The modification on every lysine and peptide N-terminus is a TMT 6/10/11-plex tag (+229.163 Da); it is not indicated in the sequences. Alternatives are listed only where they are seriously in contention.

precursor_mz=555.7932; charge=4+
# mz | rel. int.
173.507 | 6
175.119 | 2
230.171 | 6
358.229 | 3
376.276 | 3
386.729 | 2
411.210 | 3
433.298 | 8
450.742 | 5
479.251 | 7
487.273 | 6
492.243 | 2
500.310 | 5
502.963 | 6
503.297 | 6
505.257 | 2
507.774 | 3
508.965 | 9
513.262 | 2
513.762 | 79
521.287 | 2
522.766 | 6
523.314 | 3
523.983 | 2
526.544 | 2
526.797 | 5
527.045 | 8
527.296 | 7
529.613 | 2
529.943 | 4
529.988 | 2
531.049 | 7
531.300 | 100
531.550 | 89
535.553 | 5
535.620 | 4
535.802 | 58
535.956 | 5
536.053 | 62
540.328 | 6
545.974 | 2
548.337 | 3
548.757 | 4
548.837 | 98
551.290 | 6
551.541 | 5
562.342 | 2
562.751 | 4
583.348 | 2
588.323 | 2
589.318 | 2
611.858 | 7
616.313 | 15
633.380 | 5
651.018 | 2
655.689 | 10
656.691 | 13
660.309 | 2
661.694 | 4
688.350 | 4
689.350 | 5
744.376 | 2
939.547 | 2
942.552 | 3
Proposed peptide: QEEQRGS(ph)PPLRAEGK
P(correct): 99%
Could also be: nothing close
Mods: phosphorylation on S7; Chemical formula: C85[13C]8H157N26[15N]2O32P; Monoisotopic mass: 2219.1465 Da; Error: -1.3 ppm; Explained intensity: 64%; Backbone bonds with an ion: 12 of 14; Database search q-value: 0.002; Protein match: Ganglioside-induced differentiation-associated protein 1 (GDAP1, Q8TB36); Position in protein: 5-19; Species: Homo sapiens; Observed mass: 2219.144 Da
Peak identities: 376.276 is y1 +K, 433.298 is y2 +G, 562.342 is y3 +E, 633.380 is y4 +A, 500.310 is y7^2+ +PLR, 548.837 is y8^2+ +P, 535.620 is y12^3+, 358.229 is b1 +Q, 487.273 is b2 +E, 616.313 is b3 +E, 744.376 is b4 +Q, 450.742 is b5^2+ +R, 479.251 is b6^2+ +G, 562.751 is b7^2+ +S(ph), 386.729 is y5-NH3^2+, 540.328 is y8-NH3^2+, 583.348 is y9-H3PO4^2+, 611.858 is y10-H3PO4^2+, 513.762 is b7-H3PO4^2+, 588.323 is a3, 531.300 is precursor-H3PO4^4+, 551.290 is precursor-H2O^4+, 551.541 is precursor-NH3^4+, 230.171 is tag ion, 531.550 is precursor-H3PO4^4+ iso1, 535.956 is y12^3+ iso1

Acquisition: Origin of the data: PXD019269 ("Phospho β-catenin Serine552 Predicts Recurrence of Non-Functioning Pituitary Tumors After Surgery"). Material from Homo sapiens was analysed. Experimental condition: material: pituitary tumour tissue; clinical group: non-functioning pituitary tumour; extract: TiO2 phosphopeptide enrichment; tmt channels: non-invasive/non-recurrent (126), invasive (127, 129), recurrent (130); fraction: bRPLC fraction 8. The proteins were cleaved with trypsin. Peptides were fragmented with HCD and the spectra were recorded on LTQ Orbitrap.